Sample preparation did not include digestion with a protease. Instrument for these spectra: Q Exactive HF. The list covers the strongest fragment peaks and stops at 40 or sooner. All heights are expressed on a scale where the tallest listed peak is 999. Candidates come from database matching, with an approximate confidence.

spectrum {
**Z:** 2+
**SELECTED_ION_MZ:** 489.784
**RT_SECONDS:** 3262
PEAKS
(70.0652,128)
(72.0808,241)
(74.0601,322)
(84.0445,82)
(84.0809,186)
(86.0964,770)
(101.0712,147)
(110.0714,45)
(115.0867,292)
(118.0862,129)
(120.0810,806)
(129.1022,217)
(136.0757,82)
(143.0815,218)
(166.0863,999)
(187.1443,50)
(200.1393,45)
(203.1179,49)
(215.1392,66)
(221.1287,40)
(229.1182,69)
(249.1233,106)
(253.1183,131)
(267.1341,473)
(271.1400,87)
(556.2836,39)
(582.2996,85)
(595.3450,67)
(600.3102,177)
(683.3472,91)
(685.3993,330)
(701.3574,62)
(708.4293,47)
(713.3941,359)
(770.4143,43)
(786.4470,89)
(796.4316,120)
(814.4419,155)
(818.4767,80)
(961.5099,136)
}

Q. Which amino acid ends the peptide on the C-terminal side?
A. Phenylalanine, F.

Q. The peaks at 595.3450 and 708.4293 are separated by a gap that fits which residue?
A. The difference is 113.0843, which corresponds to leucine or isoleucine (L/I), residue mass 113.0841.

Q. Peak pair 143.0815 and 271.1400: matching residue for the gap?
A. They sit 128.0585 apart, and that matches glutamine (Q) (residue mass 128.0586).

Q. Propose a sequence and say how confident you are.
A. AAQIKTLSF (prob. 99%)

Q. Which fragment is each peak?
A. 166.09 y1, 120.08 immonium F, 86.10 immonium L/I, 74.06 immonium T, 115.09 a2, 143.08 b2, 84.08 immonium K-NH3, 101.07 immonium Q, 253.12 y2, 271.14 b3, 84.04 immonium Q-NH3, 818.48 y7-H2O, 595.35 y5, 215.14 int(TL), 187.14 int(TL-CO), 708.43 y6

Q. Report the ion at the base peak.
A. The m/z 166.0863 peak is y1, meaning the last residue (F), charge 1+.